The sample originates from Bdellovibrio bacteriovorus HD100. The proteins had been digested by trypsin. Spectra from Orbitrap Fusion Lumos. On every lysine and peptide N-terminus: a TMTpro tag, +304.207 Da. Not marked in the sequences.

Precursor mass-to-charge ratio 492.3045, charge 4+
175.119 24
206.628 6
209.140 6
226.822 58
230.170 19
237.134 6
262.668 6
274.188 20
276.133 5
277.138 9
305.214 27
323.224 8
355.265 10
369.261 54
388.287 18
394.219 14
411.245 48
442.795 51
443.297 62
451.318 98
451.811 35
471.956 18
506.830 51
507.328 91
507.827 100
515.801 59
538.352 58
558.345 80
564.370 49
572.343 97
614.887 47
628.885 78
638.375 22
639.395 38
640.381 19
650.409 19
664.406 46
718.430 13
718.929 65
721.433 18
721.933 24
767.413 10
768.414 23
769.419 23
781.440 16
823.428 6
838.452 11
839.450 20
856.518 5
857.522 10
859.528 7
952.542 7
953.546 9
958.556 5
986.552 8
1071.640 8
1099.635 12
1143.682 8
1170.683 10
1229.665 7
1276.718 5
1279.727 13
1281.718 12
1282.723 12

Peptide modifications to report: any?
No modifications to list.

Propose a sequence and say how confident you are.
1. NTIRPGSLLATSK (98%)

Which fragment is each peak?
451.32 -> y1 | 538.35 -> y2 | 639.40 -> y3 | 515.80 -> b7++ | 1143.68 -> b8 | 572.34 -> b8++ | 628.89 -> b9++ | 664.41 -> b10++ | 305.21 -> tag ion
Another precursor seems to contribute: KFQLAENIHVR, 4+, precursor 491.55. Ions: 175.12 -> y1 | 274.19 -> y2 | 411.25 -> y3 | 638.38 -> y5 | 767.41 -> y6 | 838.45 -> y7